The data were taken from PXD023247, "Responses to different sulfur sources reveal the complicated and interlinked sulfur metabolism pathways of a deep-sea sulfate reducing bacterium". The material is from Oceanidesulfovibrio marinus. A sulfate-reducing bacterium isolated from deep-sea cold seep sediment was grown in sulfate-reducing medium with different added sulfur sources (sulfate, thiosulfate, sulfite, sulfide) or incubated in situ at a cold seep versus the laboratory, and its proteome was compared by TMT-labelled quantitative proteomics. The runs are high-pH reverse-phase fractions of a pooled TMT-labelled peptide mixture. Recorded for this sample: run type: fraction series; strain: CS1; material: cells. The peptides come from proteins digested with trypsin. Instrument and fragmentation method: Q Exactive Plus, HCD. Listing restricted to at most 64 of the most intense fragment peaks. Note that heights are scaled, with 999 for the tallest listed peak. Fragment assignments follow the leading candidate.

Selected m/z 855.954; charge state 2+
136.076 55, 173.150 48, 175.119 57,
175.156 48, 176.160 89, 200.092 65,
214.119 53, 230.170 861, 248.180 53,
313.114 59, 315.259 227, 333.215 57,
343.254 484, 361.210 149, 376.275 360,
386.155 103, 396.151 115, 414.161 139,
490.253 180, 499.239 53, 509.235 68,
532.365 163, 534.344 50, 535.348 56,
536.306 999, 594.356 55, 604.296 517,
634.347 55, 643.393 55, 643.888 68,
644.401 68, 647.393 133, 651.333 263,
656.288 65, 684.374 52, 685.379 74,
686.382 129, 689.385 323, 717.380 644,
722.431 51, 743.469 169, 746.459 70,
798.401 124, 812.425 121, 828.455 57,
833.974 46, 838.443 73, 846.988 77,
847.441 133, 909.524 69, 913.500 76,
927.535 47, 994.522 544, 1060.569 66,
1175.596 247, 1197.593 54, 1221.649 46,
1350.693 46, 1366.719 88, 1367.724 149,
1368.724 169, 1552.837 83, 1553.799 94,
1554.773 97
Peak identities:
m/z 376.275: y1 +K(tmt)
m/z 536.306: y2 +C(cam)
m/z 651.333: y3 +N(deam)
m/z 798.401: y4 +F
m/z 994.522: y6 +PV
m/z 1221.649: y8 +NI
m/z 1350.693: y9 +E
m/z 361.210: b1 +(tmt)-M
m/z 490.253: b2 +E
m/z 604.296: b3 +N
m/z 717.380: b4 +I
m/z 913.500: b6 +PV
m/z 1060.569: b7 +F
m/z 1175.596: b8 +N(deam)
m/z 333.215: a1
m/z 689.385: a4
m/z 847.441: parent-NH3^2
m/z 230.170: cleaved tag
Interpretation: (tmt)-MENIPVFN(deam)C(cam)K(tmt) 99%
Modifications: a TMT 6/10/11-plex tag on the N-terminus, deamidation on N8, carbamidomethylation on C9 and a TMT 6/10/11-plex tag on K10 | Chemical formula: C70[13C]8H125N15[15N]2O21S2 | Monoisotopic mass: 1709.8886 Da | Bonds covered: 8 of 9 | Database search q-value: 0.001 | Taxon: Oceanidesulfovibrio marinus